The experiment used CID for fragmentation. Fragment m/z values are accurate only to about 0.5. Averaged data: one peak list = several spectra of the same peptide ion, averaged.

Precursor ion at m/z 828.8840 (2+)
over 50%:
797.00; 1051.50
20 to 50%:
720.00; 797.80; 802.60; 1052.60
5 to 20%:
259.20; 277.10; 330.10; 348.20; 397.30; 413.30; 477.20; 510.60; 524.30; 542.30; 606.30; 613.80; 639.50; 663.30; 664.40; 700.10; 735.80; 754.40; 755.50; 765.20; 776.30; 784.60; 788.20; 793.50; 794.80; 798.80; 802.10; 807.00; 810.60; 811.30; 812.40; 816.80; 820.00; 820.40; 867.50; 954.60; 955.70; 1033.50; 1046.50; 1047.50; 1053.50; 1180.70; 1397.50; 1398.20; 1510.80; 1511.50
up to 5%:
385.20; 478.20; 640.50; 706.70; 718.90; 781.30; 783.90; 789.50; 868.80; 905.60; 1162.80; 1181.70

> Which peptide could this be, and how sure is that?
Q(pyro)M(ox)AM(ox)EPSLDEIHLK
Est. probability: 99%

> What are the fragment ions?
397.30 y3, 510.60 y4, 639.50 y5, 754.40 y6, 867.50 y7, 954.60 y8, 1051.50 y9, 1180.70 y10, 664.40 y11++, 700.10 y12++, 259.20 b2, 330.10 b3, 477.20 b4, 606.30 b5, 1397.50 b12, 1510.80 b13, 1033.50 y9-H2O, 1162.80 y10-H2O, 820.00 parent-H2O++, 478.20 b4 13C, 640.50 y5 13C, 755.50 y6 13C, 1052.60 y9 13C, 1181.70 y10 13C

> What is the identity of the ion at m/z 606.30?
m/z 606.30 = b5; the first 5 residues (QMAME), charge 1+.